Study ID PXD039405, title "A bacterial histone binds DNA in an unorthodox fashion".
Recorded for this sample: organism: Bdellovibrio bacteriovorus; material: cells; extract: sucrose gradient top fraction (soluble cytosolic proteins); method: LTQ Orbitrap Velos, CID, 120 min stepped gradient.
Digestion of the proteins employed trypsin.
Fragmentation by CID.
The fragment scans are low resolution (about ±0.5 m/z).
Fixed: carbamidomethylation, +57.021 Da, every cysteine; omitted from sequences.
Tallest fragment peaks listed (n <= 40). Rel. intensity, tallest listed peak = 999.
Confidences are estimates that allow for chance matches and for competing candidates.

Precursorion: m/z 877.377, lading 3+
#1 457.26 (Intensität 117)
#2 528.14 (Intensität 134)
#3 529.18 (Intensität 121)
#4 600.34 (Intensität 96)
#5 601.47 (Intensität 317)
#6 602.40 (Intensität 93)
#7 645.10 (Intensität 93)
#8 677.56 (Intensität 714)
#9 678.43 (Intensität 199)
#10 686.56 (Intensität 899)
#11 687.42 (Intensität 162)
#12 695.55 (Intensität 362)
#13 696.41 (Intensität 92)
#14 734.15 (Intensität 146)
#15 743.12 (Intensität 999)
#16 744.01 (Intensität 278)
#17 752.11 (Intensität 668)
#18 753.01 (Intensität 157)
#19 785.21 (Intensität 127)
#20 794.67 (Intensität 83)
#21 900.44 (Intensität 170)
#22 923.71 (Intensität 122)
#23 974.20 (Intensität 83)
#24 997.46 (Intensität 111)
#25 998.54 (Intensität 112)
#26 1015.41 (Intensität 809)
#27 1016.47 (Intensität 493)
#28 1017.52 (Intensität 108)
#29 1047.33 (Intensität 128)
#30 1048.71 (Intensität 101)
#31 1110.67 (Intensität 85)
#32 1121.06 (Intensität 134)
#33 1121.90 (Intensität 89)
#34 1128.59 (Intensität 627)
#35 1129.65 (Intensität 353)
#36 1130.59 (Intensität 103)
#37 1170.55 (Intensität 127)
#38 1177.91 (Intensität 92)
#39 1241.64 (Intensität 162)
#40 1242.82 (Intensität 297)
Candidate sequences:
1. DAGIHHMYEM[+15.9949]STLIDDTM[+15.9949]FNEK: 0.65
2. DAGIHHM[+15.9949]YEMSTLIDDTM[+15.9949]FNEK: 0.35
Too few site-determining ions to place the modification firmly.
From protein: Citrate synthase (B9G79_15575, A0A1Z3NBN3) | Taxon: Bdellovibrio bacteriovorus | Neutral mass: 2629.109 Da
Fragment ions under the best match:
- b10^2+, 601.47
- b11^2+, 645.10
- b12-18^2+, 686.56
- b12^2+, 695.55
- b13-18^2+, 743.12
- b13^2+, 752.11
- y7, 900.44
- b16^2+, 923.71
- b17^2+, 974.20
- y8-18, 997.46
- y8, 1015.41
- y8 isotope, 1016.47
- b19^2+, 1121.06
- y9, 1128.59
- y9 isotope, 1129.65
- b20^2+, 1177.91
- y10, 1241.64
- b21^2+, 1242.82